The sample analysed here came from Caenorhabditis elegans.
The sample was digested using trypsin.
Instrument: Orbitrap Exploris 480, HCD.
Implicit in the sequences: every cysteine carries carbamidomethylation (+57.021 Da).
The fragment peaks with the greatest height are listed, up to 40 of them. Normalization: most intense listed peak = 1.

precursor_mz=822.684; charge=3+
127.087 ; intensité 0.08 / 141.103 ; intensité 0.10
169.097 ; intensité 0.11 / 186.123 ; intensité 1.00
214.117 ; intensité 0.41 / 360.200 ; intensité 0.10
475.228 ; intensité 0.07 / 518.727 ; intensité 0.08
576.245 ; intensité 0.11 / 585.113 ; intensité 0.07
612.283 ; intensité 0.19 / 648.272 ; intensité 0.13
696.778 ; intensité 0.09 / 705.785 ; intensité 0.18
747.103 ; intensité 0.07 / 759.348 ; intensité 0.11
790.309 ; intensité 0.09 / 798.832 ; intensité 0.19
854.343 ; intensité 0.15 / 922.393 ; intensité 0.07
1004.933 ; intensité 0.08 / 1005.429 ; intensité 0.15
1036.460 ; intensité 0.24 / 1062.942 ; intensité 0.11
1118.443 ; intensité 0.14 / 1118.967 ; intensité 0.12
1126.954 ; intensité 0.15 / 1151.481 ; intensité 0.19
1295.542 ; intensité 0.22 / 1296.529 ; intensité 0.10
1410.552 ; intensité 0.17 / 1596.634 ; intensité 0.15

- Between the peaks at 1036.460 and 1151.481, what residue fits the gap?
  The difference is 115.021, which corresponds to asparagine (N) with deamidation, residue mass 115.027.

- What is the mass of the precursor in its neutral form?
  That works out to 2465.030 Da: (m/z − 1.00728) × 3.

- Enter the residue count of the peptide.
  A total of 22 residues.

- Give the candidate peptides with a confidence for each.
  NVEDGLNQWDGSN(+0.98)GGYFHDNAR
Confidence in the match: secure, 99%
Runners-up: none close

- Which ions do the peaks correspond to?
  360.200 y3, 475.228 y4, 612.283 y5, 759.348 y6, 1036.460 y9, 518.727 y9 2+, 1151.481 y10, 576.245 y10 2+, 1295.542 y12, 648.272 y12 2+, 1410.552 y13, 705.785 y13 2+, 1596.634 y14, 798.832 y14 2+, 1004.933 y18 2+, 1126.954 y20 2+, 214.117 b2, 696.778 y13-H2O 2+, 790.309 y14-NH3 2+, 854.343 y15-NH3 2+, 1118.443 y20-NH3 2+, 186.123 a2, 1005.429 y18 2+ isotope